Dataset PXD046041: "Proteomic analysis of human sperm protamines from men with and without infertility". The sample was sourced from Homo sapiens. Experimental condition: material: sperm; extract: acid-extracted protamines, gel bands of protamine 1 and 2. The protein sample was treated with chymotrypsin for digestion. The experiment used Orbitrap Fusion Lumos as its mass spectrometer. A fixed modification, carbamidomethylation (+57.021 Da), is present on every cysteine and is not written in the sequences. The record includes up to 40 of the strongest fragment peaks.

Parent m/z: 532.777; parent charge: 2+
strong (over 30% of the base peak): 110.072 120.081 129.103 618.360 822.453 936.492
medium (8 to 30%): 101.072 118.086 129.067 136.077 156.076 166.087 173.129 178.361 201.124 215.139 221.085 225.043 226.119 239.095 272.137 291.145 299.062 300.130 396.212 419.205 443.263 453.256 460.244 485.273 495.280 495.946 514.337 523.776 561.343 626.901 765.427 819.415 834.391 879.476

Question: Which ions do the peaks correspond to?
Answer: y6 = 618.360, y10 = 936.492, immonium F = 120.081, y8 = 822.453, y7 = 765.427, b2 = 129.067, precursor-H2O 2+ = 523.776, a2 = 101.072, y9 = 879.476, internal-SL = 201.124, y5 = 561.343, internal-SL-CO = 173.129, y10-NH3 2+ = 460.244, y1 = 118.086, a5 = 272.137, b10 = 834.391, b5 = 300.130

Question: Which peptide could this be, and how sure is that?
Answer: GAGGGFGSRSLV (0.99)

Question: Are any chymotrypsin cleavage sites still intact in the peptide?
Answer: Uncut after F6 and L11; total 2.